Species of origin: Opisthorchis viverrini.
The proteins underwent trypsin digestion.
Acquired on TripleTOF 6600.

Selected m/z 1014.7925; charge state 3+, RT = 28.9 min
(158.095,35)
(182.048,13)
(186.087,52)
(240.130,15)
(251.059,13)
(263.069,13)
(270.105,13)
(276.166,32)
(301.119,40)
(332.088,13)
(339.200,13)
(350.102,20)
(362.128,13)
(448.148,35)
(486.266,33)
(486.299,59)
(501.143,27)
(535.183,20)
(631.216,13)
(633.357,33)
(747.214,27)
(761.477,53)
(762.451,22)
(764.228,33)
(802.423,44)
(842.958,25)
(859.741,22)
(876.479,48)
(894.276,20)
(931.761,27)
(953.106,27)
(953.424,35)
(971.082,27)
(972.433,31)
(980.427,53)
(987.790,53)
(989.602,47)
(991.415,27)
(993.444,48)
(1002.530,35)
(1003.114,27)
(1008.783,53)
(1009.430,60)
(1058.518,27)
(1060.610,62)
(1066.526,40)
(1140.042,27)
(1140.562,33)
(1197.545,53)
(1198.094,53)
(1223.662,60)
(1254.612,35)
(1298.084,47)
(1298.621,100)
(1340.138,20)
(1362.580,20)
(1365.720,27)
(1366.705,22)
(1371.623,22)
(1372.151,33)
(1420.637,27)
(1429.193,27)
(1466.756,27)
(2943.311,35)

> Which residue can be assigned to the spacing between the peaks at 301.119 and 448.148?
With a residue mass of 147.035, methionine (M) with oxidation matches the gap of 147.029.

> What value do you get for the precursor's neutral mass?
Using (m/z − 1.00728) × 3, the mass is 3041.356 Da.

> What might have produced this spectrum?
* NADM[Oxidation]SNDM[Oxidation]QDDAVHTAAYALDKFPLEK | high, 99%

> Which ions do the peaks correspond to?
158.095: a2 | 186.087: b2 | 263.069: DM[Oxidation] internal | 301.119: b3 | 332.088: DM[Oxidation]S-H2O internal | 350.102: DM[Oxidation]S internal | 448.148: b4 | 486.299: y4 | 535.183: b5 | 631.216: b6-H2O | 633.357: y5 | 747.214: b7-NH3 | 802.423: y14²⁺ | 842.958: y15-H2O²⁺ | 876.479: y7 | 894.276: b8-NH3 | 993.444: parent-CH4SO³⁺ | 1008.783: parent-H2O³⁺ | 1060.610: y9 | 1066.526: y19²⁺ | 1140.042: y20²⁺ | 1197.545: y21²⁺ | 1223.662: y10 | 1254.612: y22²⁺ | 1298.084: y23²⁺ | 1365.720: y12 | 1371.623: y24²⁺ | 1420.637: y25-NH3²⁺

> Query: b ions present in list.
b2, b3, b4 and b5.

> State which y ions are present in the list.
y4, y5, y7, y9, y10, y12, y14, y19, y20, y21, y22, y23 and y24.